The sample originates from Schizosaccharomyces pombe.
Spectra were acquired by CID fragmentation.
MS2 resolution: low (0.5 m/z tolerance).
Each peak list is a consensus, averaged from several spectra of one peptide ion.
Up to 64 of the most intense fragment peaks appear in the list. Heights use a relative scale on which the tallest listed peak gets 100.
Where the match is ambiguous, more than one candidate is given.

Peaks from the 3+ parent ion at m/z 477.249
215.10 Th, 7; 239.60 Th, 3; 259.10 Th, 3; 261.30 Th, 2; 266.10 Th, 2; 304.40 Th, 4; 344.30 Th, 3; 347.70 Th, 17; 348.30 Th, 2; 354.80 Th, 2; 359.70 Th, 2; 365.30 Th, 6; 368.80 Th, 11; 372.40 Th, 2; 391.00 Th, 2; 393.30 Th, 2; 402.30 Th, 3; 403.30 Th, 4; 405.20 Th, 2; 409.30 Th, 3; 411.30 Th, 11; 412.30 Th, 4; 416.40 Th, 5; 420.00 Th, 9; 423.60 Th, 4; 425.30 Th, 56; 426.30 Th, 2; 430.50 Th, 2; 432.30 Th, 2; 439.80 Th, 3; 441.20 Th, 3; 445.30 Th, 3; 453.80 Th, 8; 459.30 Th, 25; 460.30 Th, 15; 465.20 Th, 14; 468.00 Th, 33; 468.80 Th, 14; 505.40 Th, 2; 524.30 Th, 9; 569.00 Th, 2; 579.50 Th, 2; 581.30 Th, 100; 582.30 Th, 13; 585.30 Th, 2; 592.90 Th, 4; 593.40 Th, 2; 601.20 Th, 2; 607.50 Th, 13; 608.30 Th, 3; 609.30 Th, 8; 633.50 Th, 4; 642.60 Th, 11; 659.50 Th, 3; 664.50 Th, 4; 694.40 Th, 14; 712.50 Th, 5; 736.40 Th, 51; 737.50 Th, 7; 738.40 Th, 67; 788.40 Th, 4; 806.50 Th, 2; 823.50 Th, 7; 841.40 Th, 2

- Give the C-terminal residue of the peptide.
  Residue: lysine (K).

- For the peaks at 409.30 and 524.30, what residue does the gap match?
  Observed 115.00, residue mass 115.03, matched to aspartate (D).

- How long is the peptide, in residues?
  The peptide has 12 residues.

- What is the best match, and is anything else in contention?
  HQVLEEIGDYVK - 0.99

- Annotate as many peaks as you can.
  266.10 = b2+, 347.70 = y6++, 365.30 = b3+, 368.80 = b6++, 409.30 = y3+, 425.30 = b7++, 453.80 = b8++, 468.00 = y8-H2O++, 524.30 = y4+, 581.30 = y5+, 582.30 = y5+ isotope, 592.90 = b10++, 607.50 = b5+, 642.60 = b11++, 694.40 = y6+, 736.40 = b6+, 737.50 = b6+ isotope, 823.50 = y7+

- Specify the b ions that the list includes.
  b2, b3, b5, b6, b7, b8, b10 and b11.

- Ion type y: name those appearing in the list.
  y3, y4, y5, y6 and y7.